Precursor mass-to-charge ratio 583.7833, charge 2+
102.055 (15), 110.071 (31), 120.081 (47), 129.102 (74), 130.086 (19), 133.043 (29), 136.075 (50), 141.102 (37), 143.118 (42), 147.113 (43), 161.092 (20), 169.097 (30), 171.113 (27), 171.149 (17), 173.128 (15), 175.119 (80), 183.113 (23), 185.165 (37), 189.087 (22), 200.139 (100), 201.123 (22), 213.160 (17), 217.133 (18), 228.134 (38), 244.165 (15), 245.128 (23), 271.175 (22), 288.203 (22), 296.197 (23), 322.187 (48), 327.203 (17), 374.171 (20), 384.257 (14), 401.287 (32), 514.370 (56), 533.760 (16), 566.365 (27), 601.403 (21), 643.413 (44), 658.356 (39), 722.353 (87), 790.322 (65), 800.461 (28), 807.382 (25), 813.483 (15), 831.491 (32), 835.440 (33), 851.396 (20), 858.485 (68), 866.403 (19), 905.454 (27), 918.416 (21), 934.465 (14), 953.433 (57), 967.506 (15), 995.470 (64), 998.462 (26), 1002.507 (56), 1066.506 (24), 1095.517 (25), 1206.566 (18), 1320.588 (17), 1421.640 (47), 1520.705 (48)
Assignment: APFEPYAM(+15.99)PK (99%)
Mods: oxidation on M8
Formula: C55H79N11O15S
Calculated monoisotopic mass: 1165.5478 Da
Precursor error: +3.7 ppm
Bond coverage: 6 of 9
Measured neutral mass: 1165.552 Da
Stretches of unproven order: P5-M8
Peak labels: 722.353 y6, 129.102 y1-H2O, 136.075 immonium Y, 120.081 immonium F, 147.113 y1, 658.356 y6-CH4SO, 141.102 a2, 169.097 b2, 998.462 y8, 1095.517 y9, 851.396 y7, 374.171 y3-NH3, 130.086 y1-NH3, 327.203 y3-CH4SO, 244.165 y2, 102.055 immonium E, 934.465 y8-CH4SO

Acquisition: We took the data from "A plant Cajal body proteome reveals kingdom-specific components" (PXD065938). Sample origin: Nicotiana benthamiana. Recorded for this sample: material: leaf nuclear fractions and isolated Cajal bodies; extract: fluorescence-activated sorted nuclei and particles, crosslink reversed; method: label-free, Orbitrap Exploris 480, top20 HCD; pooled peak list. Digestion protease: trypsin. The software merged each recognised isotope cluster into one peak at charge 1.